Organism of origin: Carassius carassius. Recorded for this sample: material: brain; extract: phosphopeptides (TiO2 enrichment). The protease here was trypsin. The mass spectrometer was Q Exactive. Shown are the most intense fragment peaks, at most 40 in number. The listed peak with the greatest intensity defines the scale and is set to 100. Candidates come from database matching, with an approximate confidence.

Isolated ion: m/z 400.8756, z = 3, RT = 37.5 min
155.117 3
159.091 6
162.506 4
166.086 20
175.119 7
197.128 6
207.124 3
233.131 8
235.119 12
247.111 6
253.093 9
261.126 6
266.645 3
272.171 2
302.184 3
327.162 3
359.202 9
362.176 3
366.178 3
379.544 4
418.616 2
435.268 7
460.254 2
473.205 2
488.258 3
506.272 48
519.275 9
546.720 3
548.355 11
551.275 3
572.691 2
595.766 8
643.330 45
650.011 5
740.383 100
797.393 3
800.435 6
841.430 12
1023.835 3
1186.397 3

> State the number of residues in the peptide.
10 residues in total.

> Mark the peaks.
175.119 = y_1 | 272.171 = y_2 | 359.202 = y_3 | 506.272 = y_4 | 643.330 = y_5 | 740.383 = y_6 | 841.430 = y_7 | 551.275 = y_9++ | 247.111 = b_2 | 488.258 = y_4-H2O | 362.176 = y_6-NH3++ | 519.275 = y_9-CH4SO++ | 379.544 = precursor-CH4SO+++ | 207.124 = PH-CO internal | 233.131 = M(ox)I-CO internal | 235.119 = PH internal | 261.126 = M(ox)I internal

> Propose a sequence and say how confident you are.
VM(ox)ITPHFSPR, probability 0.90